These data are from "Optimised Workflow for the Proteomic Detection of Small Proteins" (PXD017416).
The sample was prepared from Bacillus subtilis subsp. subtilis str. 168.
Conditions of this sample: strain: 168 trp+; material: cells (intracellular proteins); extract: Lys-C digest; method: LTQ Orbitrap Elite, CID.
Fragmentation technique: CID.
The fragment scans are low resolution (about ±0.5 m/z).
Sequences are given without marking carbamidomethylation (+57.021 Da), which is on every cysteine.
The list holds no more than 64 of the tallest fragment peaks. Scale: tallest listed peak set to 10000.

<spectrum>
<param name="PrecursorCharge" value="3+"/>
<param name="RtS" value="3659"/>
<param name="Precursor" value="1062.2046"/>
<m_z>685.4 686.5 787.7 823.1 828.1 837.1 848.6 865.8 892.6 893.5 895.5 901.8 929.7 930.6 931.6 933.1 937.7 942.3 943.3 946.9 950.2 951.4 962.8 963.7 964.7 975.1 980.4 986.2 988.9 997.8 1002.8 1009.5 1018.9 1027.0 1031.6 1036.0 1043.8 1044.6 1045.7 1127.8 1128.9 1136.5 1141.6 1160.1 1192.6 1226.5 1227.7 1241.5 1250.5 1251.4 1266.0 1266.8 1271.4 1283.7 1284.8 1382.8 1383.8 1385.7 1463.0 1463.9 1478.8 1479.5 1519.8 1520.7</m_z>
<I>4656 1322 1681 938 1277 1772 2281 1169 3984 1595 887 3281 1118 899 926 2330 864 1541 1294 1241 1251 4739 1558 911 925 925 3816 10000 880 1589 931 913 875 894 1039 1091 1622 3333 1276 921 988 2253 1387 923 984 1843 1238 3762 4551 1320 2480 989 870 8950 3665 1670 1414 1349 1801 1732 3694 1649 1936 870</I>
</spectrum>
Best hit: EVPNTLFQ[+0.9840]MLLRSSNAVGYTNYPDNVIK
Confidence: possible
Could also be: EVPNTLFQMLLRSSN[+0.9840]AVGYTNYPDNVIK (unlikely); EVPN[+0.9840]TLFQMLLRSSNAVGYTNYPDNVIK (unlikely)
The fragments leave the site open.
Neutral mass: 3183.592 Da
Peak assignments for the leading candidate:
* 685.4 = y6
* 848.6 = y7
* 1283.7 = y11
* 1382.8 = y12
* 828.1 = y15^2
* 1192.6 = y21^2
* 1478.8 = y26^2
* 986.2 = y26^3
* 901.8 = b16^2
* 951.4 = b17^2
* 980.4 = b18^2
* 1250.5 = b22^2
* 686.5 = y6+i
* 1284.8 = y11+i
* 1383.8 = y12+i